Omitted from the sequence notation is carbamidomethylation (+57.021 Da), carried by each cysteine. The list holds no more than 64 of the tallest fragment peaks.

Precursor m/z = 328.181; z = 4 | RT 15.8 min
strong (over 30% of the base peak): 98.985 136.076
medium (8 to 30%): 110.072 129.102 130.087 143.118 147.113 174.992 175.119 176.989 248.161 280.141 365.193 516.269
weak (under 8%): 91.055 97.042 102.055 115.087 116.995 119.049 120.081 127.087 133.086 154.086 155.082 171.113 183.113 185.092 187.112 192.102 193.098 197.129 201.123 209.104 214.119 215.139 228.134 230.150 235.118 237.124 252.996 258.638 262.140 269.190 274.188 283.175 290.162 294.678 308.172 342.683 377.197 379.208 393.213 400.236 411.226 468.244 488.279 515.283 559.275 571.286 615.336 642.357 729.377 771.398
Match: AVHAHVNLGYTK (99%)
Modifications: none; Molecular formula: C59H92N18O16; Matched intensity: 41%; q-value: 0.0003; Residues whose order the peaks leave open: A1-V2
Annotation: 110.07: imm. H; 129.10: y1-H2O; 130.09: y1-NH3; 136.08: imm. Y; 143.12: a2; 147.11: y1; 171.11: b2; 230.15: y2-H2O; 248.16: y2; 258.64: b5++; 290.16: b3-H2O; 308.17: b3; 365.19: b7++; 379.21: b4; 393.21: y3-H2O; 411.23: y3; 468.24: y4; 516.27: b5; 615.34: b6; 729.38: b7

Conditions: The specimen is from Homo sapiens. Conditions of this sample: run type: fraction series; strain: 143B osteosarcoma-derived cybrid; genotype: lacking mitochondrial MT-CO1 (Cox1); extract: blue-native gel slice, in-gel tryptic digest; fraction: 32. The sample was digested using trypsin. Fragmentation: HCD; instrument: Q Exactive.